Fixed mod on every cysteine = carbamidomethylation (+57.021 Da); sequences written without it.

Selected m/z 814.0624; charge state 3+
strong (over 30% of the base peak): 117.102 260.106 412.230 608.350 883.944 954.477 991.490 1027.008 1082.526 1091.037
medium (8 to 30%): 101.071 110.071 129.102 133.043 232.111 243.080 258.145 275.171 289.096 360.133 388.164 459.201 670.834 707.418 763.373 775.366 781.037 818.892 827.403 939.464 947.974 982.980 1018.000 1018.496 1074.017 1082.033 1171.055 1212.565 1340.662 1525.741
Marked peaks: y2+ +QK = 275.171, y3+ +H = 412.230, y5+ +PV = 608.350, y6+ +V = 707.418, y8+ +SC = 954.477, y10+ +EE = 1212.565, y11+ +K = 1340.662, y11++ = 670.834, y13+ +GQ = 1525.741, y13++ = 763.373, y14++ +Q = 827.403, y15++ +L = 883.944, y16++ +Q = 947.974, y17++ +S = 991.490, y18++ +A = 1027.008, y19++ +Q = 1091.037, y20++ +C = 1171.055, y20+++ = 781.037, b2+ +VC = 260.106, b3+ +Q = 388.164, b4+ +A = 459.201, y1-H2O+ = 129.102, y2-NH3+ = 258.145, y14-NH3++ = 818.892, y16-NH3++ = 939.464, y17-NH3++ = 982.980, y18-H2O++ = 1018.000, y18-NH3++ = 1018.496, y19-H2O++ = 1082.033, a2+ = 232.111, int CQ = 289.096, int CQA = 360.133, immonium Q = 101.071, immonium H = 110.071, immonium C(cam) = 133.043
Best hit: VCQASQLQGQKEESCVPVHQK
Reliability: high, 99%
Modifications: only the fixed ones
Elemental formula: C100H166N32O35S2
Intensity explained: 84%
Cleavages seen: 15 of 20
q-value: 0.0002
Organism: Homo sapiens
Neutral mass: 2439.165 Da

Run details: The sample analysed here came from Homo sapiens. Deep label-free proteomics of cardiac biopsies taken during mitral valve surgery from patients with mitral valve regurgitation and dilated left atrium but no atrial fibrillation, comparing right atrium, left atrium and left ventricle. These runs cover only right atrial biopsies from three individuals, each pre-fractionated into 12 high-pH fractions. Sample conditions: material: right atrium biopsy; clinical group: mitral valve regurgitation; fraction: 11. The peptides come from proteins digested with trypsin. Instrument used: Q Exactive. Fragmentation used: HCD.